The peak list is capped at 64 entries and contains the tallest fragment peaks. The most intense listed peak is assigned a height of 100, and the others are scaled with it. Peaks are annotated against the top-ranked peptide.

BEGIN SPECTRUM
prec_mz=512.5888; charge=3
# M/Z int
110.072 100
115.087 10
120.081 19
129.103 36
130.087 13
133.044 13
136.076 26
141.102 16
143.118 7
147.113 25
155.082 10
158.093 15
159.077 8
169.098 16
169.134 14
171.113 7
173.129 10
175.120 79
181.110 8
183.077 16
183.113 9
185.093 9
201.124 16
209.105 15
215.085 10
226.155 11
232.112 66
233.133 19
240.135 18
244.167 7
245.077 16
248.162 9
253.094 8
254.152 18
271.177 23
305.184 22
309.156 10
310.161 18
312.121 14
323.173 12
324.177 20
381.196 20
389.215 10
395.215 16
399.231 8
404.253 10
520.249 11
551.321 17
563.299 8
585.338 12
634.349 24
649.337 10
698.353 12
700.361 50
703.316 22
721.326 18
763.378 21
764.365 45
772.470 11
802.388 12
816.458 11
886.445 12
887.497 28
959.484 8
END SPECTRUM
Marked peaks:
* 147.113 = y1 +K
* 248.162 = y2 +T
* 305.184 = y3 +G
* 404.253 = y4 +V
* 551.321 = y5 +F
* 698.353 = y6 +M(+15.99)
* 129.103 = y1-H2O
* 130.087 = y1-NH3
* 520.249 = b5-H2O
* 721.326 = b8-H2O
* 110.072 = Imm-H
* 120.081 = Imm-F
Top candidate: ETVAHGGSVM(+15.99)FVGTK (0.90)
Modifications: oxidation on M10; Share of listed intensity explained: 25%; Bonds covered: 6 of 14; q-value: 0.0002; Protein: Small ribosomal subunit protein uS2 (rpsB, A0ABY3Z2H7); Protein positions: 59-73; Protein's organism: Streptomyces rimosus; Stretches of unproven order: E1-V9

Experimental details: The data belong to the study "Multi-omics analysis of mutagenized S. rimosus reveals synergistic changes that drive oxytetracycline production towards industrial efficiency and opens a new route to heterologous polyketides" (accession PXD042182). The sample comes from Streptomyces rimosus subsp. rimosus. Cleaved with trypsin. The measurements were made on Q Exactive HF. Processing: isotope clusters collapsed and converted to charge 1; other peaks left as measured.